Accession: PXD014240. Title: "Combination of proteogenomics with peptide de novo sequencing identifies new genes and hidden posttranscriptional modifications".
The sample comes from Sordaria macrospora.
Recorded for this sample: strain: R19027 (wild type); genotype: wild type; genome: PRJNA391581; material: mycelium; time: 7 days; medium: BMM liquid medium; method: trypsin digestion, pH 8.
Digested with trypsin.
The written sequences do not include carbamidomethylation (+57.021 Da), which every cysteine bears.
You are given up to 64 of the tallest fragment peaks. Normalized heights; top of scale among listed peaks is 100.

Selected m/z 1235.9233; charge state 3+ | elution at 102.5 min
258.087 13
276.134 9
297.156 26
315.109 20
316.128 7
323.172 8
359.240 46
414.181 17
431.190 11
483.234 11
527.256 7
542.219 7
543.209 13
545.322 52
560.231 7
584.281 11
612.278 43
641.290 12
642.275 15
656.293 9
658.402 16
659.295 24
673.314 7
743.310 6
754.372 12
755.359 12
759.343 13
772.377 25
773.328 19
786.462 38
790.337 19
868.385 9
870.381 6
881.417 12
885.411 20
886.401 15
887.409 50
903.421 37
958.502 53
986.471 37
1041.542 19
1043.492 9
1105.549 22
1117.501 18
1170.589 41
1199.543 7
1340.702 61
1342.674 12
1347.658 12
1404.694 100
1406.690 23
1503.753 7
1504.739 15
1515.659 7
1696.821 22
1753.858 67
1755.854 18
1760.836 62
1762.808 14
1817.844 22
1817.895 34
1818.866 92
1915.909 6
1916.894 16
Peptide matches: {"ISGTNAEVMPAQWEFQVGPCVGIEM[+15.9949]GDQLWLAR": "highly likely"}
Mods: oxidation on M25; Molecular formula: C163H249N43O50S3; Precursor error: +1.5 ppm; Backbone bonds with an ion: 14 of 32; Protein match: Glutamine synthetase (SMACR_09041, A0A8S8ZJC2); Measured neutral mass: 3704.748 Da; Residues the ladder does not order: I1-E7, P10-V17, P19-C20, I23-E24, G26-D27, L31-R33
Assignments:
258.087 13 none
276.134 9 none
297.156 26 internal PAQ
315.109 20 internal GPC
316.128 7 none
323.172 8 none
359.240 46 y3
414.181 17 internal VGPC
431.190 11 none
483.234 11 internal PAQW
527.256 7 none
542.219 7 none
543.209 13 none
545.322 52 y4
560.231 7 none
584.281 11 none
612.278 43 internal PAQWE
641.290 12 none
642.275 15 none
656.293 9 b7-NH3
658.402 16 y5
659.295 24 none
673.314 7 b7
743.310 6 none
754.372 12 b8-H2O
755.359 12 b8-NH3
759.343 13 internal PAQWEF
772.377 25 b8
773.328 19 none
786.462 38 y6
790.337 19 none
868.385 9 none
870.381 6 none
881.417 12 none
885.411 20 b9-H2O
886.401 15 b9-NH3
887.409 50 none
903.421 37 b9
958.502 53 y8
986.471 37 none
1041.542 19 y9-CH4SO
1043.492 9 none
1105.549 22 y9
1117.501 18 none
1170.589 41 y10-CH4SO
1199.543 7 none
1340.702 61 none
1342.674 12 none
1347.658 12 y11
1404.694 100 y12
1406.690 23 none
1503.753 7 y13
1504.739 15 none
1515.659 7 none
1696.821 22 none
1753.858 67 y16-CH4SO
1755.854 18 none
1760.836 62 y15
1762.808 14 none
1817.844 22 y16
1817.895 34 none
1818.866 92 none
1915.909 6 none
1916.894 16 none